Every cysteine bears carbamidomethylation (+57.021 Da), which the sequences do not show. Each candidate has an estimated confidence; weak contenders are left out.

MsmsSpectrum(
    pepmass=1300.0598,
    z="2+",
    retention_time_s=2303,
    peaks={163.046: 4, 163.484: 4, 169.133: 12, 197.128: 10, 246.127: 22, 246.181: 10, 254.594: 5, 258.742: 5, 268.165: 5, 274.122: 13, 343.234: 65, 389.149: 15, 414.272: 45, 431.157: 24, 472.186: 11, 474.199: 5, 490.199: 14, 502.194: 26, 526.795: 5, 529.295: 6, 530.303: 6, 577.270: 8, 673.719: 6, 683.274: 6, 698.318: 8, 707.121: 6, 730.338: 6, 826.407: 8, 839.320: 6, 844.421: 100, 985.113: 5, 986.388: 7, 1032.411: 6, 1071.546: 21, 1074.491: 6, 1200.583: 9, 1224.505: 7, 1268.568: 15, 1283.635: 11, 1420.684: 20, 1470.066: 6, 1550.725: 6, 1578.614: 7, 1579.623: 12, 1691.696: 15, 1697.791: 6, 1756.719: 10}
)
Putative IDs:
1. CLDTYADFEHM(+15.99)EGGIPW(+31.99)DAPVK - good
PTMs: oxidation on M11 and dioxidation on W17 | Chemical formula: C114H163N27O39S2 | Calculated mass: 2598.1043 Da | Matched intensity: 80% | Bonds covered: 12 of 21 | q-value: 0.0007 | Protein match: Chitinase ChiA (chiA, A5FB63) | Taxon: Flavobacterium johnsoniae | Neutral mass: 2598.105 Da | Stretches of unproven order: C1-L2, Y5-D7, E9-M11, G13-I15, P16-W17, V21-K22
Peak labels: 169.13 (internal PV-CO) | 197.13 (internal PV) | 246.13 (a2) | 246.18 (y2) | 268.17 (internal GIP) | 274.12 (b2) | 343.23 (y3) | 389.15 (b3) | 414.27 (y4) | 431.16 (internal PW(+31.99)D) | 472.19 (b4-H2O) | 490.20 (b4) | 502.19 (internal PW(+31.99)DA) | 529.30 (y5) | 698.32 (internal PW(+31.99)DAPV) | 730.34 (y6-NH3) | 826.41 (y7-H2O) | 839.32 (b7) | 844.42 (y7) | 986.39 (b8) | 1071.55 (y10) | 1200.58 (y11) | 1283.64 (y12-CH4SO) | 1420.68 (y13-CH4SO) | 1578.61 (b14-CH4SO) | 1579.62 (b14-CH4SO isotope) | 1691.70 (b15-CH4SO)

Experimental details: Sample: Flavobacterium johnsoniae UW101. Proteolytic enzyme: trypsin. Spectrometer: Orbitrap Fusion Lumos.